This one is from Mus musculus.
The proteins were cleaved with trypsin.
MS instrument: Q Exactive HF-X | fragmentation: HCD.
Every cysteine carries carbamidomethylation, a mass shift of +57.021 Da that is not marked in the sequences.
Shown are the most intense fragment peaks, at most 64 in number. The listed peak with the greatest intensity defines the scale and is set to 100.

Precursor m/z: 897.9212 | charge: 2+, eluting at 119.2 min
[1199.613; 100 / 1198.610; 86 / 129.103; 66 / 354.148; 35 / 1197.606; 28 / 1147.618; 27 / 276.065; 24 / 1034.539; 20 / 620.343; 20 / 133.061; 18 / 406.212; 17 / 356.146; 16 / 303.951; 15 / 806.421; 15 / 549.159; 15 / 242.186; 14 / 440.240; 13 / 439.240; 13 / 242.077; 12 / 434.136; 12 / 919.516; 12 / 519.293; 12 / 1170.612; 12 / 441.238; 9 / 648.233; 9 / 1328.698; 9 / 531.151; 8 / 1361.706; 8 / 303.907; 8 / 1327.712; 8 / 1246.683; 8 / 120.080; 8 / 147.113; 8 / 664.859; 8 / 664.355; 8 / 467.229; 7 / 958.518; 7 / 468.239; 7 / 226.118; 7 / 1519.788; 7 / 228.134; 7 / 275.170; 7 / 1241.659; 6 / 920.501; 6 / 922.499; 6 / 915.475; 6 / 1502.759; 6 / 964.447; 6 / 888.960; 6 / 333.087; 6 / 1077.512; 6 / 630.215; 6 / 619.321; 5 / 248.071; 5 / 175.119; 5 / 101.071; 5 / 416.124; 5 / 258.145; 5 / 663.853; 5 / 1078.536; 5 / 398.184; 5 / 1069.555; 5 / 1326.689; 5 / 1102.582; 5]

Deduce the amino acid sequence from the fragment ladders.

The precursor's neutral mass is 1793.828 Da, given m/z 897.9212 and charge 2+.

y ladder from the C-terminus, baseline water + proton = 19.018:
y1 147.113: +128.095 = K
y2 275.170: +128.057 = Q
y3 406.212: +131.042 = M
y4 519.293: +113.081 = L/I
y5 620.343: +101.050 = T
y6 806.421: +186.078 = W
y7 919.516: +113.095 = L/I
y8 1034.539: +115.023 = D
y9 1147.618: +113.079 = L/I
y10 1246.683: +99.065 = V
y11 1361.706: +115.023 = D
y13 1519.788: +158.082 = a gap that fits A + S, or G + T (order open)
Final y -> MH+: 275.05 = a gap that fits C(+57.02) + D (order open)

The b ions, taken from the N-terminus, build up from a proton (1.007):
b2 276.065: +275.058 = a gap that fits C(+57.02) + D (order open)
b3 333.087: +57.022 = G
b4 434.136: +101.049 = T
b5 549.159: +115.023 = D
b6 648.233: +99.074 = V

So far the sequence reads <gap 275.058>GTDVLDLWTLMQK, with masses in place of the unread parts. L stands for leucine or isoleucine, which have the same mass.

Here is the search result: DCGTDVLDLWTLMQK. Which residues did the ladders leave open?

DC(+57.02) weighs 275.058, for the gap of 275.058.
The peptide's calculated mass is 1793.833 Da.

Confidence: confident
Ion assignments: 101.071 is immonium Q; 129.103 is y1-H2O; 147.113 is y1; 248.071 is a2; 258.145 is y2-NH3; 275.170 is y2; 276.065 is b2; 333.087 is b3; 406.212 is y3; 416.124 is b4-H2O; 434.136 is b4; 519.293 is y4; 531.151 is b5-H2O; 549.159 is b5; 620.343 is y5; 630.215 is b6-H2O; 648.233 is b6; 806.421 is y6; 919.516 is y7; 1034.539 is y8; 1147.618 is y9; 1246.683 is y10; 1361.706 is y11; 1502.759 is y13-NH3; 1519.788 is y13